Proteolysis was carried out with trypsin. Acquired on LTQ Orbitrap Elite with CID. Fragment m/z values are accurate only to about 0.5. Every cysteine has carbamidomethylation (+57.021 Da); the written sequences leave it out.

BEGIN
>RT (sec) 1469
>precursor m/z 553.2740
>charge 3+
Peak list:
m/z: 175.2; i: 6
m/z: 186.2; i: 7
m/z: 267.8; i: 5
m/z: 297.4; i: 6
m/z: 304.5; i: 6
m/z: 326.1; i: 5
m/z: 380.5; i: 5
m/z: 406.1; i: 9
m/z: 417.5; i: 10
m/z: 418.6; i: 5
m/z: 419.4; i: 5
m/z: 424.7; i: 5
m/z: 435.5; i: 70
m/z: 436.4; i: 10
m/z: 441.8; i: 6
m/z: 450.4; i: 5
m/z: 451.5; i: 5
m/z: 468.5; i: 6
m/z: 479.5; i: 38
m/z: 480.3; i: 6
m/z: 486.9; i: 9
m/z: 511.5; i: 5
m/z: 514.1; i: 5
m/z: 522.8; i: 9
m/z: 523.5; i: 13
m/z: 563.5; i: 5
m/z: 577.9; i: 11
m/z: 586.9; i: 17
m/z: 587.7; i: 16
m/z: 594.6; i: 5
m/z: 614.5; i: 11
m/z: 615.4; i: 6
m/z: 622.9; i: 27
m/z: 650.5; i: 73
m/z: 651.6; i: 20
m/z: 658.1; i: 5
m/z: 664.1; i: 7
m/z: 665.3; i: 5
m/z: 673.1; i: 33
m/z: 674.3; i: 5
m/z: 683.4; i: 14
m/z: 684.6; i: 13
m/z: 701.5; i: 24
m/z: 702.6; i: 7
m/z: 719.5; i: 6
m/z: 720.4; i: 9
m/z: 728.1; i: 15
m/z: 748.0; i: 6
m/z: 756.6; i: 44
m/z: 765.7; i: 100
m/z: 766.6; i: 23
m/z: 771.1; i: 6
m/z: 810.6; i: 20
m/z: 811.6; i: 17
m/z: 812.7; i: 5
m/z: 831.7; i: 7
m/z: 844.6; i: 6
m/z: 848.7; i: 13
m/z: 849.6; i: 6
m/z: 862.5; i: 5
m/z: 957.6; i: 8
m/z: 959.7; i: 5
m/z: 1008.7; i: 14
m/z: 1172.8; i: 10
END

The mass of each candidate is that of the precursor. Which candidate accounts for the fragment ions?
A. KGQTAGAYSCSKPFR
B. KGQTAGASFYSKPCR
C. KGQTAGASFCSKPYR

KGQTAGASFCSKPYR, labeled C. Matches (b and y ions) = 9 for A, 15 for B and 20 for C.

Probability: 99%
Fragment assignments: [(765.7, "y14++"), (650.5, "y5+"), (435.5, "y3+"), (756.6, "y14-H2O++"), (479.5, "y7++"), (673.1, "y12++"), (701.5, "b8+"), (810.6, "y6+"), (651.6, "y5+ isotope"), (586.9, "y10++"), (728.1, "y13-H2O++"), (1008.7, "b10+"), (848.7, "b9+"), (577.9, "y10-H2O++"), (614.5, "b7+"), (436.4, "y3+ isotope"), (1172.8, "y10+"), (417.5, "y3-H2O+"), (522.8, "y8++"), (406.1, "y6++"), (957.6, "y7+"), (186.2, "b2+"), (702.6, "b8+ isotope"), (297.4, "b3-NH3+"), (468.5, "b5-H2O+"), (175.2, "y1+"), (849.6, "b9+ isotope"), (326.1, "y5++"), (563.5, "y4+")]